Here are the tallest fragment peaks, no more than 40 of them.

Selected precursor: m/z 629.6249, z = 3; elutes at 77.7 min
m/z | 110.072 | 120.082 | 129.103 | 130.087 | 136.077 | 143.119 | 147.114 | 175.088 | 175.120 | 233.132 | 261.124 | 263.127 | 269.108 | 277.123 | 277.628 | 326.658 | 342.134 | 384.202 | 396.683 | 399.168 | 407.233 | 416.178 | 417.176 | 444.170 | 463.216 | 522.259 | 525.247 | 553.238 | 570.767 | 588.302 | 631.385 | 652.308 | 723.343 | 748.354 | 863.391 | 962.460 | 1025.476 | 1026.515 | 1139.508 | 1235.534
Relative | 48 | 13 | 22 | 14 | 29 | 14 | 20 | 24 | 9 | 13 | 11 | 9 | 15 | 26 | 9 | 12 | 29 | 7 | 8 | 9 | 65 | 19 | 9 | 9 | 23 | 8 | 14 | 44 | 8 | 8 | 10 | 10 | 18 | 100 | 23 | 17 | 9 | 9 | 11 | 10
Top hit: HMFHVAW(ox)VDPEDPYK (90%)
PTMs: oxidation on W7 | Bond coverage: 11 of 14 | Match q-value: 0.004 | From protein: Acetyl-CoA carboxylase 1 (ACACA, Q13085) | Organism: Homo sapiens | Observed mass: 1885.853 Da | Stretches of unproven order: H1-M2, P10-E11, P13-Y14
Fragment matches: 110.07 immonium H | 120.08 immonium F | 129.10 y(1)-18 | 130.09 y(1)-17 | 136.08 immonium Y | 147.11 y(1) | 233.13 internal-PY-28 | 261.12 internal-PY | 269.11 b(2) | 277.12 b(4)^2+ | 326.66 b(5)^2+ | 342.13 internal-DPE | 407.23 y(3) | 416.18 b(3) | 463.22 b(7)^2+ | 522.26 y(4) | 553.24 b(4) | 652.31 b(5) | 723.34 b(6) | 748.35 y(6) | 863.39 y(7) | 962.46 y(8) | 1139.51 b(9)

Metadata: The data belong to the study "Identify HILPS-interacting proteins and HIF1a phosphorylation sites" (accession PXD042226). The sample derives from Homo sapiens. Experimental condition: material: RNA pull-down eluate; treatment: bait: biotinylated antisense HILPS RNA (control). Protein cleavage by trypsin. MS instrument: Q Exactive | fragmentation: HCD.